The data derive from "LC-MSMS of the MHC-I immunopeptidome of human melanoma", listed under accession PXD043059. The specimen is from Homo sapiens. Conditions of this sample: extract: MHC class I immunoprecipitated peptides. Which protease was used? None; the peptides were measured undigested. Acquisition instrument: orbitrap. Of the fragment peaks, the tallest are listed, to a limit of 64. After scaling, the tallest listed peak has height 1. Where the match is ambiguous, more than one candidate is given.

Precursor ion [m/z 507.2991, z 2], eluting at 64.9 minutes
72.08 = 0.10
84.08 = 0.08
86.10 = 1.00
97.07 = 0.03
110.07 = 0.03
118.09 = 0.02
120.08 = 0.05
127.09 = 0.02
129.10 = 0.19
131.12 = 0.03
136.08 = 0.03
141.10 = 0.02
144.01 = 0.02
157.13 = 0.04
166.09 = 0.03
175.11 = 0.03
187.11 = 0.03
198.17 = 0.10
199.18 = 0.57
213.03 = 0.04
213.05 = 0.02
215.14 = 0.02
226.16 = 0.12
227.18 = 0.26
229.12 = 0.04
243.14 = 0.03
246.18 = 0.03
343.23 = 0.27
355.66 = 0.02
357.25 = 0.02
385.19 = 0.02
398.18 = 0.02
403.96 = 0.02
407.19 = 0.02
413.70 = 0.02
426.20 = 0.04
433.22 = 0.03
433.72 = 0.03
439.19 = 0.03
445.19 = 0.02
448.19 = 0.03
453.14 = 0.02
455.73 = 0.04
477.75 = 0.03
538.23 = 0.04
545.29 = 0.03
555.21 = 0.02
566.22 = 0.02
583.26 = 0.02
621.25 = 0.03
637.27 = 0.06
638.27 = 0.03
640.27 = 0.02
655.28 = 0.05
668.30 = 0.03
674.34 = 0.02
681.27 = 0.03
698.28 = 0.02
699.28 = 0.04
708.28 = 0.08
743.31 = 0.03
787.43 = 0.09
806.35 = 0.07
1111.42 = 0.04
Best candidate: LLLESDPKV [99%]
Mods: none | Monoisotopic mass: 1012.5805 Da | Error: +3.1 ppm | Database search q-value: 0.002 | Protein: SCL-interrupting locus protein (STIL, Q15468) | Organism: Homo sapiens
Assigned peaks:
ion	m/z
y1	118.09
y2	246.18
y3	343.23
y5	545.29
y6	674.34
y7	787.43
b2	227.18
a2	199.18
int LE-CO	215.14
int PK	226.16
int LE	243.14
int LESD	445.19
V immonium	72.08
K-NH3 immonium	84.08
L/I immonium	86.10